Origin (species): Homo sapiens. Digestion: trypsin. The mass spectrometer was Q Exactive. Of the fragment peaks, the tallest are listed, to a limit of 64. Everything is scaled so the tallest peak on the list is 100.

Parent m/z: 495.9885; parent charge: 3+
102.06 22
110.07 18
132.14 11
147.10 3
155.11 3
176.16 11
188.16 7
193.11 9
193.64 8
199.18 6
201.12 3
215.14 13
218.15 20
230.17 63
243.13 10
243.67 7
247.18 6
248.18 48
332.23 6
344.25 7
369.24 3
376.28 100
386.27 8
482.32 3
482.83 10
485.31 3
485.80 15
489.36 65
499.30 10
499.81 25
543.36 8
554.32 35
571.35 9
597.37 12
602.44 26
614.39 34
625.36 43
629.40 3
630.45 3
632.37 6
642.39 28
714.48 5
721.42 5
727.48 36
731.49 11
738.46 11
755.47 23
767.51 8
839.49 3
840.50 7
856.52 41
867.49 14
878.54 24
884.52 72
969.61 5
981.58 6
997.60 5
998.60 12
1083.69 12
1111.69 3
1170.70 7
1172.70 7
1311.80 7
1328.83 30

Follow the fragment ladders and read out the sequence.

The precursor's neutral mass is 1484.944 Da, given m/z 495.9885 and charge 3+.

y series, read from the C-terminus, beginning at water plus a proton (19.018):
y1 376.28: +357.26 = K(+229.16)
y2 489.36: +113.08 = L/I
y3 602.44: +113.08 = L/I
y4 731.49: +129.05 = E
Step from the final y ion to the whole peptide (MH+): 754.46 = a gap (residues unknown)

b series, reading in from the N-terminus, initial value a proton (1.007):
b1 386.27: +385.26 = R with the terminal +229.16
b3 571.35: +185.08 = a gap, perhaps A + N, or G + Q
b4 642.39: +71.04 = A
b5 755.47: +113.08 = L/I
b6 884.52: +129.05 = E
b7 997.60: +113.08 = L/I
The last b ion falls 470.34 short of MH+ minus water, which corresponds to a gap, perhaps K(+229.16) + L/I

These steps get as far as (tmt)-R[185.08 Da]ALELLK(tmt), leaving the gaps open. L stands for leucine or isoleucine, which have the same mass.

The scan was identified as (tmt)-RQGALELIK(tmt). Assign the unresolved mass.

185.08 = QG (calculated 185.080)
The peptide's calculated mass is 1484.944 Da.

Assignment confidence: 99%
Annotated peaks: {"immonium E": 102.06, "b1^2": 193.64, "LE-CO internal": 215.14, "intact tag": 230.17, "LE internal": 243.13, "y1": 376.28, "b1": 386.27, "y2": 489.36, "b7^2": 499.30, "a3": 543.36, "b3-NH3": 554.32, "b3": 571.35, "y3": 602.44, "a4": 614.39, "b4-NH3": 625.36, "b4": 642.39, "a5": 727.48, "y4": 731.49, "b5": 755.47, "a6": 856.52, "b6-NH3": 867.49, "b6": 884.52, "a7": 969.61, "b7": 997.60}